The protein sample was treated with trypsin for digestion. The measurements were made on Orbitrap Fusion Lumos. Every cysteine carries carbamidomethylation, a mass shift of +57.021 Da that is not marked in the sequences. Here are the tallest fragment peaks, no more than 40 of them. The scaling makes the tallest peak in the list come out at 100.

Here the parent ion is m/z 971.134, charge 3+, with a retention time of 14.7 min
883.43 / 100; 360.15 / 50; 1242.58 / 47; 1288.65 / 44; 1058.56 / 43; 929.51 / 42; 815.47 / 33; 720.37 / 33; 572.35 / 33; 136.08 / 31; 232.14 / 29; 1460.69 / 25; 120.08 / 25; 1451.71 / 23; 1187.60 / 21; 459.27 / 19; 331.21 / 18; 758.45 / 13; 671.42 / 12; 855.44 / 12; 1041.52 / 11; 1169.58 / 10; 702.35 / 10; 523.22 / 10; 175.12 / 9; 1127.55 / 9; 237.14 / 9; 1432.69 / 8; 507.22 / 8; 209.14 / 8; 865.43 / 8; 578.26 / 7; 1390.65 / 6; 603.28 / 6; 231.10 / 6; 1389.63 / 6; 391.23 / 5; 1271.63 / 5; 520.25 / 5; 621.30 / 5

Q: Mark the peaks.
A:
m/z 175.12: y1 +R
m/z 232.14: y2 +G
m/z 331.21: y3 +V
m/z 459.27: y4 +Q
m/z 572.35: y5 +L
m/z 671.42: y6 +V
m/z 758.45: y7 +S
m/z 815.47: y8 +G
m/z 929.51: y9 +N
m/z 1058.56: y10 +E
m/z 1187.60: y11 +E
m/z 1288.65: y12 +T
m/z 1451.71: y13 +Y
m/z 237.14: b2 +HV
m/z 520.25: b5 +GPE
m/z 621.30: b6 +T
m/z 720.37: b7 +V
m/z 883.43: b8 +Y
m/z 1127.55: b10 +PF
m/z 1242.58: b11 +D
m/z 1389.63: b12 +F
m/z 1460.69: b13 +A
m/z 1041.52: y10-NH3
m/z 1169.58: y11-H2O
m/z 1271.63: y12-NH3
m/z 603.28: b6-H2O
m/z 702.35: b7-H2O
m/z 865.43: b8-H2O
m/z 209.14: a2
m/z 855.44: a8
m/z 1432.69: a13
m/z 231.10: int. ET
m/z 360.15: int. PFD
m/z 507.22: int. PFDF
m/z 523.22: int. YPFD
m/z 578.26: int. PFDFA
m/z 120.08: Imm-F
m/z 136.08: Imm-Y
m/z 1390.65: b12 iso1

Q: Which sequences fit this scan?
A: HVGPETVYPFDFAYTEENGSVLQVGR [secure]

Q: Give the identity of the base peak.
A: m/z 883.43 represents b8, namely the first 8 residues (HVGPETVY), charge 1+.

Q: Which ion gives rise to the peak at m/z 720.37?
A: mz=720.37; ion=b7; description=the first 7 residues (HVGPETV), charge 1+

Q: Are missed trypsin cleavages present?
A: There are none.

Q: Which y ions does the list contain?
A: y1, y2, y3, y4, y5, y6, y7, y8, y9, y10, y11, y12 and y13.